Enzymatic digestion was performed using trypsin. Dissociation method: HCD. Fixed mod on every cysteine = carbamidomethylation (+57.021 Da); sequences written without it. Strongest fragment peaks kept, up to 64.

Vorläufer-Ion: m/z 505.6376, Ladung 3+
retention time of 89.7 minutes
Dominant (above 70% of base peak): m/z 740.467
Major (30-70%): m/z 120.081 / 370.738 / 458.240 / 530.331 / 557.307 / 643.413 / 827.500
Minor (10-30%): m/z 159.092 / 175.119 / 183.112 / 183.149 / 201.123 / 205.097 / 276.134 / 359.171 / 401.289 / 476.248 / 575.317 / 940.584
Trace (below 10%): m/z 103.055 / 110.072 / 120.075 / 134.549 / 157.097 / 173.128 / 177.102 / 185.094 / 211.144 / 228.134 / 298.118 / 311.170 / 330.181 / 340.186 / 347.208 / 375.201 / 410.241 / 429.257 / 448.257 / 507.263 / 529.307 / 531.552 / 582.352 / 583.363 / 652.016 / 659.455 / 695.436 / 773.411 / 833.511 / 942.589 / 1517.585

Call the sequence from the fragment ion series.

The precursor's neutral mass is 1513.891 Da, given m/z 505.6376 and charge 3+.

y ladder from the C-terminus, baseline water + proton = 19.018:
y1 175.119: +156.101 = R
y3 401.289: +226.170 = a mass that would fit L/I + L/I
y4 530.331: +129.042 = E
y5 643.413: +113.082 = L/I
y6 740.467: +97.054 = P
y7 827.500: +87.033 = S
y8 940.584: +113.084 = L/I
Delta mass, final y ion to intact peptide (MH+): 574.31 = a gap (residues unknown)

b ladder (N-terminus first), start = proton (1.007):
b2 205.097: +204.090 = tentatively F + G, order unknown
b3 276.134: +71.037 = A
b4 375.201: +99.067 = V
b5 476.248: +101.047 = T
b6 575.317: +99.069 = V

That gives <204.090>AVTVLSPLE<226.170>R; these steps do not settle the rest. Mass does not tell L from I, so L stands for either.

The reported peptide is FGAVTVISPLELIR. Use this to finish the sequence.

FG accounts for the 204.090 gap (calc. 204.090).
LI accounts for the 226.170 gap (calc. 226.168).
The whole peptide comes to 1513.887 Da, against 1513.891 measured.

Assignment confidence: secure, 99%
Ions assigned: y1 175.119, y3 401.289, y4 530.331, y5 643.413, y6 740.467, y6++ 370.738, y7 827.500, y8 940.584, b2 205.097, b3 276.134, b4 375.201, b5 476.248, b6 575.317, b5-H2O 458.240, b6-H2O 557.307, a2 177.102, a4 347.208, a5 448.257, internal-SP-CO 157.097, internal-VT-CO 173.128, internal-VT-H2O 183.112, internal-PL-CO 183.149, internal-SP 185.094, internal-VT 201.123, internal-PL 211.144, internal-GAV 228.134, internal-PLE 340.186, immonium F 120.081